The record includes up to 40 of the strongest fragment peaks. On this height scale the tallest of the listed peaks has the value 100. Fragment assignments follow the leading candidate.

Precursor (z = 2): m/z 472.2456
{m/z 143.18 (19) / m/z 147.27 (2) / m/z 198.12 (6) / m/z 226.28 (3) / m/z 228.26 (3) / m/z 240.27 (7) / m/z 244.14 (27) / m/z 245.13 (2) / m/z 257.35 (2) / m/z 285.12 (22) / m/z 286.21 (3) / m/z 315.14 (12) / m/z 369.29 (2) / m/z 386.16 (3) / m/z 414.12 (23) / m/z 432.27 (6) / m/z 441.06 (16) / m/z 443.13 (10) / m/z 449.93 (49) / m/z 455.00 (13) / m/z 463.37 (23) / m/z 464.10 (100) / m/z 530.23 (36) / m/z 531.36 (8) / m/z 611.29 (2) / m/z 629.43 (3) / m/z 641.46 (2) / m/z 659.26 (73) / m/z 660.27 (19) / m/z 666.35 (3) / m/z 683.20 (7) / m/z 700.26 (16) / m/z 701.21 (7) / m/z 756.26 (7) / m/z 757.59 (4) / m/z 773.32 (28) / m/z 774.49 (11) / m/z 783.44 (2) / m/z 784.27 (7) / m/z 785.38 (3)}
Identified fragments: 143.18 -> a1 | 244.14 -> y2 | 285.12 -> b2 | 315.14 -> y3 | 386.16 -> a3 | 414.12 -> b3 | 443.13 -> y4 | 463.37 -> parent-H2O^2+ | 464.10 -> parent-NH3^2+ | 530.23 -> y5 | 531.36 -> y5 isotope | 611.29 -> b5-H2O | 659.26 -> y6 | 660.27 -> y6 isotope | 683.20 -> b6-NH3 | 700.26 -> b6 | 701.21 -> b6 isotope | 756.26 -> y7-NH3 | 773.32 -> y7 | 774.49 -> y7 isotope
Best match: (cam)-LNESQAPK
Confidence: 0.85
Runners-up: none in contention
Modified residues: carbamidomethylation on the N-terminus | Protein: Immunoglobulin G-binding protein A (spa, P38507) | Taxon: Staphylococcus aureus | Order not fixed by the main ion series: P7-K8

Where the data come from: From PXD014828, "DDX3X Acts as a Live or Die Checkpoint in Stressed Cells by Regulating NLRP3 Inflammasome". The sample originates from Mus musculus. enzyme=trypsin. Instrument = Q Exactive. Low-resolution MS/MS; allow 0.5 m/z on fragment masses.